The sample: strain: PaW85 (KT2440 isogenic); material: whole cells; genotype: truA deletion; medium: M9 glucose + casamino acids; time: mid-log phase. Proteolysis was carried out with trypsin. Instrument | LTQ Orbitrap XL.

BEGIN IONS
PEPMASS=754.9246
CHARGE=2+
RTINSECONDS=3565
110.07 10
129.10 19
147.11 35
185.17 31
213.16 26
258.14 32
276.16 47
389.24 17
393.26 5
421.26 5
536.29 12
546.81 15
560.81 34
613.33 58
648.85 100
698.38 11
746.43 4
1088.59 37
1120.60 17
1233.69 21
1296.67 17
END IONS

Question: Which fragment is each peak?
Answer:
  147.11 y1
  276.16 y2
  389.24 y3
  1088.59 y10
  613.33 y11^2
  1296.67 y12
  648.85 y12^2
  698.38 y13^2
  213.16 b2
  421.26 b4
  536.29 b5
  1120.60 b11
  560.81 b11^2
  1233.69 b12
  129.10 y1-H2O
  258.14 y2-H2O
  185.17 a2
  393.26 a4
  746.43 p-NH3^2
  110.07 H immonium

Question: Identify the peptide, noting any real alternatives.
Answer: IVAHDKNLSAAIEK
Confidence in the match: confident

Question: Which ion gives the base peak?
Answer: mz=648.85; ion=y12^2; description=the last 12 residues (AHDKNLSAAIEK), charge 2+

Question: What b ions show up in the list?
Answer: b2, b4, b5, b11 and b12.

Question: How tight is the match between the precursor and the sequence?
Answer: Computed m/z 754.9252, giving -0.8 ppm error.